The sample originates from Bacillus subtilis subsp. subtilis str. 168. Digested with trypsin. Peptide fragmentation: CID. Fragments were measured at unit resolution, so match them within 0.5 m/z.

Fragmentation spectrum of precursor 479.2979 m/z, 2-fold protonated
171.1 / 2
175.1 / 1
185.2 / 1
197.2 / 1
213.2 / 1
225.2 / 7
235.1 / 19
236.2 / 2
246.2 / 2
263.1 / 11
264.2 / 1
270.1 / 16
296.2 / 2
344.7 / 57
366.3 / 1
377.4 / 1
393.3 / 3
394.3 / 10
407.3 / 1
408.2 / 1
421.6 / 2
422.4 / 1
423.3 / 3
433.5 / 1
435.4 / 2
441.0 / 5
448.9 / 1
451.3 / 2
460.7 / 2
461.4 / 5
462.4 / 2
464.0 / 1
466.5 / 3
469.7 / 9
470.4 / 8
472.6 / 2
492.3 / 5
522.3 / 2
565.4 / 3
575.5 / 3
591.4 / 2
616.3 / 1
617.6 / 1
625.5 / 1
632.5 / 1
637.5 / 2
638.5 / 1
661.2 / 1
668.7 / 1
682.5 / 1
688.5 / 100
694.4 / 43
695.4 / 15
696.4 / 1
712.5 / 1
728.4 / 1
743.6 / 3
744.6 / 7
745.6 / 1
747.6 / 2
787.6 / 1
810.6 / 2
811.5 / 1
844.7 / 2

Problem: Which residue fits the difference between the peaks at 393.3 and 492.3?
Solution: Gap 99.0: valine (V), residue mass 99.1.

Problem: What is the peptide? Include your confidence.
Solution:
* LGVPVVFAR (confident, 99%)

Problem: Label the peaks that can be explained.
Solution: b3 = 270.1, y6^2+ = 344.7, y3 = 393.3, y7^2+ = 394.3, b5 = 466.5, p-18^2+ = 470.4, y4 = 492.3, b6 = 565.4, y6 = 688.5, b7-18 = 694.4, b7-18 isotope = 695.4

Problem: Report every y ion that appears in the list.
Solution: y3, y4, y6 and y7.

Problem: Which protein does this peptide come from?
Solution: Xanthine phosphoribosyltransferase (xpt, P42085), residues 72 to 80.